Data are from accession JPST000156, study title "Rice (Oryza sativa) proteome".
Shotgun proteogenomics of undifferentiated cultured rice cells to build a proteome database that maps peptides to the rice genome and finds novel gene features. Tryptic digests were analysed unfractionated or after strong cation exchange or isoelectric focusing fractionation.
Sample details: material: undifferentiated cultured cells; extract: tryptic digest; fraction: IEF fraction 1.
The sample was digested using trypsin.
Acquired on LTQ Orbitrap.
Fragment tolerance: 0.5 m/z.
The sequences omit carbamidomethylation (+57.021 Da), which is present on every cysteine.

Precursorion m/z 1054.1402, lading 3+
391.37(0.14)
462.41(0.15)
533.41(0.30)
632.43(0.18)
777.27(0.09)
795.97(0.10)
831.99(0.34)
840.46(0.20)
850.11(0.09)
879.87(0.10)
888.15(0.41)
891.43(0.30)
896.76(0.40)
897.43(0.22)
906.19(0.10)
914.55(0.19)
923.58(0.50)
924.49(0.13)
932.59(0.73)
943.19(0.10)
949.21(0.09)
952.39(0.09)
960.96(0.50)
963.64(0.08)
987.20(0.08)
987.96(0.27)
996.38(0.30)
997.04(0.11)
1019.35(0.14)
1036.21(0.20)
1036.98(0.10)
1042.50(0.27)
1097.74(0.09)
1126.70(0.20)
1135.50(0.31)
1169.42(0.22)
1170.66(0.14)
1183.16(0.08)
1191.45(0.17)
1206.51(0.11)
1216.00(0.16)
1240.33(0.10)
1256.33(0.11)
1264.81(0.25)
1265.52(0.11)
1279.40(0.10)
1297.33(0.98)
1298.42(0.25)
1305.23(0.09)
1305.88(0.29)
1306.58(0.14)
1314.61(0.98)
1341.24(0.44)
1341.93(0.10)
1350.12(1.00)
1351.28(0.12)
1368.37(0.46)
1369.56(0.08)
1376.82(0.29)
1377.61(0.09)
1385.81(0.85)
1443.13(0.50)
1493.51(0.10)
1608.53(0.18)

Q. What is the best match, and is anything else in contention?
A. RGDWVYENNGGTCVAIAGADYCVVAADTR
Match confidence: near certain

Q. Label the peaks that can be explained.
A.
1350.12 → b_25++
1297.33 → y_12+
1314.61 → b_24++
1385.81 → b_26++
932.59 → b_17++
960.96 → b_18++
923.58 → b_17-H2O++
1443.13 → b_27++
1368.37 → y_13+
1341.24 → b_25-H2O++
896.76 → b_16++
1135.50 → b_21++
996.38 → b_19++
891.43 → y_8+
533.41 → y_5+
1298.42 → y_12+ 13C
1169.42 → y_10+
840.46 → b_15++
632.43 → y_6+
1608.53 → b_14+
1191.45 → b_10+
1216.00 → b_22++
1206.51 → b_22-H2O++
1279.40 → y_12-H2O+
795.97 → b_14-H2O++
1240.33 → y_11+
906.19 → b_7+ or y_17++
1493.51 → b_28++ or y_28-H2O++
777.27 → b_6+
1369.56 → y_13+ 13C

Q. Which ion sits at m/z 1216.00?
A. m/z 1216.00 is assigned as b_22++, that is, the first 22 residues (RGDWVYENNGGTCVAIAGADYC), charge 2+.